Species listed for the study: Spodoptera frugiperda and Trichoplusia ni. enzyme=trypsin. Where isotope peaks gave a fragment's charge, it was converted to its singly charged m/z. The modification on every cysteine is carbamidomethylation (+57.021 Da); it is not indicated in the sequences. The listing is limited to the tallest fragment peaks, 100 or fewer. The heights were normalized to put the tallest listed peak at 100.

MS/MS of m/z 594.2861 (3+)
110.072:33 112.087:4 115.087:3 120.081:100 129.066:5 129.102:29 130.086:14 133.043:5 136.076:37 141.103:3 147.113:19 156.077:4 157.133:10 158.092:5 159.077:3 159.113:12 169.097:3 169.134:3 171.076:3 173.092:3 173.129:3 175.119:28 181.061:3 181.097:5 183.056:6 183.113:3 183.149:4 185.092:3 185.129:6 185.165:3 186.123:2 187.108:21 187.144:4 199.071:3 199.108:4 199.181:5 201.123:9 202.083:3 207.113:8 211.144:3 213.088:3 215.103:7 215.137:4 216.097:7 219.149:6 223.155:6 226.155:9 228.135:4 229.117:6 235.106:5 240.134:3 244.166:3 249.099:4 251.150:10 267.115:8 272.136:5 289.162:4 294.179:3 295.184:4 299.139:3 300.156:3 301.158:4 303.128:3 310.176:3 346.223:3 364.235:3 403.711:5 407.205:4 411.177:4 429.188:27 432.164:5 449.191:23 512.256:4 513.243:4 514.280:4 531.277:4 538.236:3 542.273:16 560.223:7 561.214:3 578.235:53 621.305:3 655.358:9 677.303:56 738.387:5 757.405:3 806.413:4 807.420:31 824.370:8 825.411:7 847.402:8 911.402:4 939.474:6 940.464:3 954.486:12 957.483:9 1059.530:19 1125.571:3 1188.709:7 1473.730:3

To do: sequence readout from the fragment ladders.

A precursor at m/z 594.2861 with charge 3+ means a neutral mass of 1779.836 Da.

y-ion ladder, read starting at the C-terminus, from H2O plus a proton (19.018):
y1 175.119: +156.101 = R
y2 289.162: +114.043 = N
y3 449.191: +160.029 = C(+57.02)
y4 578.235: +129.044 = E
y5 677.303: +99.068 = V
y6 824.370: +147.067 = F
y7 911.402: +87.032 = S
How far from the last y ion to MH+? 869.44 = a gap, left open

b series from the N-terminal end, starting value H+ (1.007):
b ion 429.188: +428.181 = a gap, left open
b ion 542.273: +113.085 = L/I
b ion 655.358: +113.085 = L/I
b ion 957.483: +302.125 = a gap, left open

Across the two ladders, b 655.358 to the complement of y 911.402: 215.09 = maybe N + T, or Q + S; order not shown

Combined: [428.181]LL[215.09]SFVECNR. These steps give only the mass of each gap. I and L are not distinguished.

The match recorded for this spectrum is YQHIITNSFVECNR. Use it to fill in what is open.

Gap 428.181 -> YQH (428.181)
Gap 215.09 -> TN (215.091)
Calculated mass 1779.836 Da; observed 1779.836 Da.

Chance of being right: 99%
Peak annotations: F immonium (120.08), y5 (677.30), y4 (578.24), Y immonium (136.08), H immonium (110.07), y1 (175.12), b3 (429.19), y3 (449.19), b4 (542.27), internal HI (251.15), b8 (957.48), internal VE-CO (201.12), b5 (655.36), y6 (824.37), internal SF-CO (207.11), y4-H2O (560.22), internal TN (216.10), internal HI-CO (223.16), internal VE (229.12), b8-H2O (939.47), y2-NH3 (272.14), y1-NH3 (158.09), internal SF (235.11), C(cam) immonium (133.04), y3-NH3 (432.16), b6-H2O (738.39), internal IT (215.14), a4 (514.28), internal IT-CO (187.14), y2 (289.16), y7 (911.40), b3-H2O (411.18), R-NH3 immonium (112.09), y4-NH3 (561.21), internal NS (202.08), internal HII (364.24), internal TNS (303.13)